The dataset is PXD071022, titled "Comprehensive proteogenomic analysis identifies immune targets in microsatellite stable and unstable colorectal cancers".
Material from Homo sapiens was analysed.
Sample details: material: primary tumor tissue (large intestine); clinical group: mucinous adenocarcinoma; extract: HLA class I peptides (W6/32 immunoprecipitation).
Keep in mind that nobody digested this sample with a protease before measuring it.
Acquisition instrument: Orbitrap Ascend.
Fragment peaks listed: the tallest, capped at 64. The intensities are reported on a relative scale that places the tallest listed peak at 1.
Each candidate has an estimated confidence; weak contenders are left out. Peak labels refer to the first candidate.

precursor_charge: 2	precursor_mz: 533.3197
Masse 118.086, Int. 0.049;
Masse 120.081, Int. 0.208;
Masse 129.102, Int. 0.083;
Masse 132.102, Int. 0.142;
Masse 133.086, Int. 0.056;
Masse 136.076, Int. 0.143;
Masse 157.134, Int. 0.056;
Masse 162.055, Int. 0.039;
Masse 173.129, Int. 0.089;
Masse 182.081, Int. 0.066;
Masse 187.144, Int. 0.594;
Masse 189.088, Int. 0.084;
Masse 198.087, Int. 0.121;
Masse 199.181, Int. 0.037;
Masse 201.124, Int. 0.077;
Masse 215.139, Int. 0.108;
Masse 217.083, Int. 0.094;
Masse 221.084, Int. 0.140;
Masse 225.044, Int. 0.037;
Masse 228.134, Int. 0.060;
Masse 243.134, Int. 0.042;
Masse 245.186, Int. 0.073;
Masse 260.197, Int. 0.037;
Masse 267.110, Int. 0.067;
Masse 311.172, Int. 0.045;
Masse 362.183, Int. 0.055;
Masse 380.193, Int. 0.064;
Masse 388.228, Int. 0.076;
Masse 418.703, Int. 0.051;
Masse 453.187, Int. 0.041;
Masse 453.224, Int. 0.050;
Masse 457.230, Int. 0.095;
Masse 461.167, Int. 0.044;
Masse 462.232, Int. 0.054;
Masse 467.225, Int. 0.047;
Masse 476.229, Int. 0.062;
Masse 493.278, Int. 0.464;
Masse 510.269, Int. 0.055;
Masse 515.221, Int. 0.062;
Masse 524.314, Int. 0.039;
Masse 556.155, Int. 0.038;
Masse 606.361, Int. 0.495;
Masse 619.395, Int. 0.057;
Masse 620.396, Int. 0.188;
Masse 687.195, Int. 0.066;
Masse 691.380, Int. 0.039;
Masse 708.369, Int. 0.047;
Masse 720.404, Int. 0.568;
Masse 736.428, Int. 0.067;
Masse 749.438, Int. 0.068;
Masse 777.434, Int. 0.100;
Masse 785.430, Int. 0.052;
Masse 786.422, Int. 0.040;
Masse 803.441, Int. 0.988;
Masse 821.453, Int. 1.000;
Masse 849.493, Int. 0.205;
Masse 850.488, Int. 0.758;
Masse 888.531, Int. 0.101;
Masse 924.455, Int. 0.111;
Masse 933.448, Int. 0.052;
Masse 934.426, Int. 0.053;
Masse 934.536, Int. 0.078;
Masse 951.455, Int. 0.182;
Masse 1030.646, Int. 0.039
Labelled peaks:
y1 +I 132.102
y2 +L 245.186
b2 +HE 267.110
b3 +L 380.193
b4 +L 493.278
b5 +I 606.361
b6 +N 720.404
b7 +T 821.453
b8 +L 934.536
b3-H2O 362.183
b7-H2O 803.441
precursor-H2O^2+ 524.314
TL-CO internal 187.144
TL internal 215.139
IN internal 228.134
EL internal 243.134
Interpretation: HELLINTLI (confidence 99%)
Modifications: none
Theoretical neutral mass: 1064.6230 Da
Observed mass: 1064.625 Da